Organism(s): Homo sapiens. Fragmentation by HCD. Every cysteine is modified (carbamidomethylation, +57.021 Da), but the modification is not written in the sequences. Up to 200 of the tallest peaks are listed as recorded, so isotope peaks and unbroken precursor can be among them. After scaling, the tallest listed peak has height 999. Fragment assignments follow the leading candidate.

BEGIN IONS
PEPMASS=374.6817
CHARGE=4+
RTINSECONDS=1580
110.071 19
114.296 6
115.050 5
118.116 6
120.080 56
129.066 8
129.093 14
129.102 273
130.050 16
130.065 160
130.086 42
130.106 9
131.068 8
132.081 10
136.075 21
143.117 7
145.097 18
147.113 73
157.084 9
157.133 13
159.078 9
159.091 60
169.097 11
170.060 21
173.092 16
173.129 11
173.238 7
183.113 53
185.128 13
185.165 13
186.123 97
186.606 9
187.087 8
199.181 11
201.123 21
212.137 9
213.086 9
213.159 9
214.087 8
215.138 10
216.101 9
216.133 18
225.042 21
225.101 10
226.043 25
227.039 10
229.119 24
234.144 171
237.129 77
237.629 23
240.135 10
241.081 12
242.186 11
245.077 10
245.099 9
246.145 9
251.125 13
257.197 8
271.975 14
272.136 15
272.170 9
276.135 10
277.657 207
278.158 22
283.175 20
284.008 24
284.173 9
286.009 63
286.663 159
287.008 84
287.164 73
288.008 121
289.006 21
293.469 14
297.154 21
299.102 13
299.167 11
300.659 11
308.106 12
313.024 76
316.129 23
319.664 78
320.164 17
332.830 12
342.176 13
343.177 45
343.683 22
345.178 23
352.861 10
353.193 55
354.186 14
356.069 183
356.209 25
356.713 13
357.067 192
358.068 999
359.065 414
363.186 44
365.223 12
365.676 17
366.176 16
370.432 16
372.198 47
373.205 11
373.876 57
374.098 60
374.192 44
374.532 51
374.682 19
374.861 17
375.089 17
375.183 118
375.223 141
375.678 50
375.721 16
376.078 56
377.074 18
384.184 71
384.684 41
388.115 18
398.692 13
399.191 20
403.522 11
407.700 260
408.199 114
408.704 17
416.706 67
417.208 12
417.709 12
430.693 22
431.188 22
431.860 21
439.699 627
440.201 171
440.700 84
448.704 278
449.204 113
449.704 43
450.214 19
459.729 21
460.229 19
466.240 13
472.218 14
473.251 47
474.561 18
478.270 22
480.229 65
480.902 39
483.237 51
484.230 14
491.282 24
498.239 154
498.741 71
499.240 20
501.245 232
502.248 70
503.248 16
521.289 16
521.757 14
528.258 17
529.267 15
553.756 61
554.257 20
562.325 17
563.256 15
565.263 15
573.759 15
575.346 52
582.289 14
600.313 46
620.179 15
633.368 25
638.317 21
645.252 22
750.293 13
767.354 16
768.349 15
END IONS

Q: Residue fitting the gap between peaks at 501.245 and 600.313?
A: The step is 99.068; valine (V) has residue mass 99.068 and matches it.

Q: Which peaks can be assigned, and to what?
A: y7-H2O++ at 439.699 | y7++ at 448.704 | y1-H2O at 129.102 | b4 at 501.245 | y2 at 234.144 | y7-H2O++ isotope at 440.201 | y8++ at 498.239 | y7++ isotope at 449.204 | b2 at 186.123 | y7-H2O++ 2nd isotope at 440.700 | y5++ at 319.664 | y1 at 147.113 | y8++ isotope at 498.741 | y6++ at 384.184 | b4 isotope at 502.248 | y7-CH4SO++ at 416.706 | y11+++ at 480.229 | y9-H2O++ at 553.756 | imm. W at 159.091 | b4-H2O at 483.237 | a4 at 473.251 | b3 at 372.198 | b5 at 600.313 | y3 at 363.186 | y7++ 2nd isotope at 449.704 | y1-NH3 at 130.086 | y6++ isotope at 384.684 | y4 at 491.282 | y3-H2O at 345.178 | y5 at 638.317 | precursor+++ at 499.240 | y9-H2O++ isotope at 554.257 | precursor++++ at 374.682 | y2-H2O at 216.133 | y5++ isotope at 320.164 | y6 at 767.354 | b4 2nd isotope at 503.248 | y3-H2O++ at 173.092 | b4++ at 251.125 | y8-CH4SO++ at 466.240 | y7-CH4SO++ 2nd isotope at 417.709 | y7-CH4SO++ isotope at 417.208 | b3 isotope at 373.205 | b5++ at 300.659 | b2-NH3 at 169.097 | y4++ at 246.145 | b3++ at 186.606

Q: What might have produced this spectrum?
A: GKWEVEEM(ox)KESK
How sure: very high

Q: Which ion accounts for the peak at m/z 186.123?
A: Identity of m/z 186.123: b2 - the first 2 residues (GK), charge 1+.

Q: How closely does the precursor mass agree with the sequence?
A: The error is -3.2 ppm relative to the theoretical m/z of 374.6829.

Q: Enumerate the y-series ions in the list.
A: y1, y2, y3, y4, y5, y6, y7, y8 and y11.